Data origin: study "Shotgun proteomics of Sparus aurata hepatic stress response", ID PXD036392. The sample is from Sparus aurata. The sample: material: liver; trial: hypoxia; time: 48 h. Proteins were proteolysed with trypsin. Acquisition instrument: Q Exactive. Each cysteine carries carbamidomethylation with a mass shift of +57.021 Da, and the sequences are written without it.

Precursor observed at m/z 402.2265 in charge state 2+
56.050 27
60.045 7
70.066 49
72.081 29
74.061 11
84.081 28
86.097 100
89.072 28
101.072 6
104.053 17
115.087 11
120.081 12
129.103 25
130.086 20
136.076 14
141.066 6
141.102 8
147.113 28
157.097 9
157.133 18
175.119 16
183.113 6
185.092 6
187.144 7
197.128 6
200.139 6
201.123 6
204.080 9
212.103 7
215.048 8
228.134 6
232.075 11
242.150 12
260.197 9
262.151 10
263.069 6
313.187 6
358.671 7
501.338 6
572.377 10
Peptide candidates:
  ACAVAALK - probable
Modifications: only the fixed ones
Chemical formula: C34H62N10O10S
Calculated monoisotopic mass: 802.4371 Da
Share of listed intensity explained: 48%
Bond coverage: 4 of 7
Measured neutral mass: 802.438 Da
Stretches of unproven order: A1-C2, V4-A6
Peak assignments: V immonium 72.081; K-NH3 immonium 84.081; L/I immonium 86.097; y1-H2O 129.103; y1-NH3 130.086; y1 147.113; a2 204.080; b2 232.075; AVA internal 242.150; y2 260.197; AVAA internal 313.187; y5 501.338; y6 572.377